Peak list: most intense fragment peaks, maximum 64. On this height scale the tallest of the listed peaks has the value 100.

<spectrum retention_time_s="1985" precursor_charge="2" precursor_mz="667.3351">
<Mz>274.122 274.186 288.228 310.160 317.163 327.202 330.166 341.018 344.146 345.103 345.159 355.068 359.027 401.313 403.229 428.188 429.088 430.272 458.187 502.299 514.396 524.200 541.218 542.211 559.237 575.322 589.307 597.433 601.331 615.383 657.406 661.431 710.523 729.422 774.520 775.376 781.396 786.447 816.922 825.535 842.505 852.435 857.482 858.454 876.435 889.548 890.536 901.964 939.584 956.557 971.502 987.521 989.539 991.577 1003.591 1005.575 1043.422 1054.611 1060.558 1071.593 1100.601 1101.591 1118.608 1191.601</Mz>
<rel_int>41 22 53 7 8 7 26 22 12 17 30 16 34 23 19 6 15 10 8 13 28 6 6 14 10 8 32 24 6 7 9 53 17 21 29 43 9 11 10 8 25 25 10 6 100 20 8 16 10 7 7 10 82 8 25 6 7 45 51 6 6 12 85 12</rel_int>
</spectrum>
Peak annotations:
- y2 +VR, 274.186
- y3 +E, 403.229
- y4 +W, 589.307
- y5 +W, 775.376
- y6 +T, 876.435
- y8 +AL, 1060.558
- y9 +M, 1191.601
- b3 +AAM, 274.122
- b4 +A, 345.159
- y7-H2O, 971.502
- a4, 317.163
Ranking:
#1 AAMALTWWEVR, 90%
Chemical formula: C62H92N16O15S; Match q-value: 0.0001; Neutral mass: 1332.656 Da; Order not shown by the fragments: V10-R11

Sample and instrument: Taxon: Myxococcus xanthus. Experimental condition: material: cells; treatment: biotin 100 µM and cephalexin 35 µg/ml; time: 4 h; medium: 1% CTT liquid medium; extract: streptavidin enrichment of biotinylated proteins, on-bead tryptic digest. Cleaved with trypsin. The spectra come from Orbitrap Exploris 480, and fragmentation was by HCD.